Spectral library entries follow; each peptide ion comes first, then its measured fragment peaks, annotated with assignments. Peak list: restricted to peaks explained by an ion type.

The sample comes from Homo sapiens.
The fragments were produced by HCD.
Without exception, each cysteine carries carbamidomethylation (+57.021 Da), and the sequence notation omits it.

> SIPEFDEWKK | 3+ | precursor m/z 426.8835
102.055; 9 "Imm-E"
120.081; 28 "Imm-F"
129.102; 42 "y1-H2O"
130.086; 12 "y1-NH3"
147.112; 18 "y1"
159.092; 8 "Imm-W"
173.128; 100 "a2"
199.107; 24 "internal PE-CO"
201.123; 11 "b2"
227.102; 21 "internal PE"
275.207; 4 "y2"
315.181; 4 "internal WK"
360.178; 7 "y8^3"
374.169; 3 "internal PEF"
392.143; 4 "internal EFD"
461.285; 6 "y3"
489.196; 5 "internal PEFD"
539.762; 20 "y8^2"
590.327; 3 "y4"
852.423; 14 "y6"
981.468; 8 "y7"
Estimated probability: 99%

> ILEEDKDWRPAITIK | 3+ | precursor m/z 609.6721
129.102; 33 "y1-H2O"
130.086; 20 "y1-NH3"
147.112; 29 "y1"
187.144; 11 "internal IT-CO"
199.180; 100 "a2"
215.139; 11 "internal IT"
227.175; 31 "b2"
243.133; 13 "internal LE"
260.196; 10 "y2"
492.802; 86 "y8^2"
571.978; 12 "y14^3"
572.309; 14 "y14^3 isotope"
614.360; 13 "y10^2"
671.872; 11 "y11^2"
672.376; 11 "y11^2 isotope"
736.396; 20 "y12^2"
736.897; 20 "y12^2 isotope"
784.399; 11 "b13^2"
791.911; 20 "y13-H2O^2"
800.917; 81 "y13^2"
843.408; 20 "b7"
857.460; 40 "y14^2"
Estimated probability: 99%

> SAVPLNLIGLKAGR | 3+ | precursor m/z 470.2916
131.081; 54 "a2"
159.076; 96 "b2"
169.131; 10 "internal VP-CO"
175.118; 13 "y1"
183.148; 67 "internal PL-CO"
197.128; 12 "internal VP"
200.139; 19 "internal KA"
211.143; 48 "internal PL"
228.132; 27 "internal LN"
258.143; 19 "b3"
303.175; 17 "y3"
325.185; 54 "internal PLN"
341.216; 13 "internal LNL"
357.732; 19 "y7^2"
384.578; 63 "y11^3"
431.270; 19 "y4"
438.268; 34 "internal PLNL"
527.838; 28 "y10^2"
576.364; 67 "y11^2"
601.377; 100 "y6"
714.459; 61 "y7"
827.546; 22 "y8"
941.582; 42 "y9"
Estimated probability: 99%

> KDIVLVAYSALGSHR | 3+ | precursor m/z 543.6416
110.072; 7 "Imm-H"
136.075; 100 "Imm-Y"
175.119; 28 "y1"
185.164; 10 "internal IV-CO"
213.159; 12 "internal IV"
227.102; 5 "b2-NH3"
228.619; 5 "y4^2"
229.118; 9 "internal DI"
244.129; 17 "b2"
285.160; 9 "y5^2"
312.176; 4 "y2"
320.678; 4 "y6^2"
328.186; 9 "internal DIV"
357.213; 8 "b3"
399.209; 9 "y3"
439.204; 5 "y4-NH3"
441.269; 7 "internal DIVL"
456.230; 77 "y4"
456.283; 6 "b4"
640.345; 30 "y6"
668.434; 23 "b6"
727.383; 47 "y7"
739.469; 30 "b7"
890.445; 16 "y8"
902.532; 6 "b8"
961.482; 14 "y9"
971.547; 4 "b9-H2O"
Estimated probability: 99%